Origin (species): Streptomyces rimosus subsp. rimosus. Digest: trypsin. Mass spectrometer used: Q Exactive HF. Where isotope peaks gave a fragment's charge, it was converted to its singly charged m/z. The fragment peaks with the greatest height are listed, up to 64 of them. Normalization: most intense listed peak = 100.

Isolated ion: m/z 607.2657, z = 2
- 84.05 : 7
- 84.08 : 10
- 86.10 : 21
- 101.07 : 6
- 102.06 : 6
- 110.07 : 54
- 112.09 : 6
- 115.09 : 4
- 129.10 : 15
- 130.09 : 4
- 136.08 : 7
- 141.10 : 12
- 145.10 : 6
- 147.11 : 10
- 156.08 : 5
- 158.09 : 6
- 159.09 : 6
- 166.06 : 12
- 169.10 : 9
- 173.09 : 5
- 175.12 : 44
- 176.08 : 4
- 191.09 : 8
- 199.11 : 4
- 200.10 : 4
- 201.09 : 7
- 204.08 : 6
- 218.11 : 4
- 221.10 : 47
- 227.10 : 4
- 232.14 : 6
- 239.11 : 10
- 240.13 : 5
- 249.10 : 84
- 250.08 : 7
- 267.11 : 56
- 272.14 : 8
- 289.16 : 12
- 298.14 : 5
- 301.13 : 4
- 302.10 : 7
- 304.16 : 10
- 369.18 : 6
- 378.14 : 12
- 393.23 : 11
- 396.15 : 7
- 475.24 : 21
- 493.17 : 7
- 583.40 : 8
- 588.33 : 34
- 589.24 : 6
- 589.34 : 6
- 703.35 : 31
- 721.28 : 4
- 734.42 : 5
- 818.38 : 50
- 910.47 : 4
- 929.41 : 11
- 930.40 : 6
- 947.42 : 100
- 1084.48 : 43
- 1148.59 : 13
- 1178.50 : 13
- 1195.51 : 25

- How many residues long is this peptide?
  Peptide length = 9 residues.

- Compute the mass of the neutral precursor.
  1212.517 Da, the result of (m/z minus 1.00728) times 2.

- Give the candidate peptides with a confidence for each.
  EHEDDLWNR - 99%

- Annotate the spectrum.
  175.12 y(1)+; 289.16 y(2)+; 475.24 y(3)+; 588.33 y(4)+; 703.35 y(5)+; 818.38 y(6)+; 947.42 y(7)+; 1084.48 y(8)+; 267.11 b(2)+; 396.15 b(3)+; 158.09 y(1)-NH3+; 272.14 y(2)-NH3+; 929.41 y(7)-H2O+; 930.40 y(7)-NH3+; 249.10 b(2)-H2O+; 378.14 b(3)-H2O+; 493.17 b(4)-H2O+; 721.28 b(6)-H2O+; 102.06 a(1)+; 239.11 a(2)+; 301.13 internal WN; 84.05 imm. E-H2O; 86.10 imm. L/I; 110.07 imm. H; 112.09 imm. R-NH3; 159.09 imm. W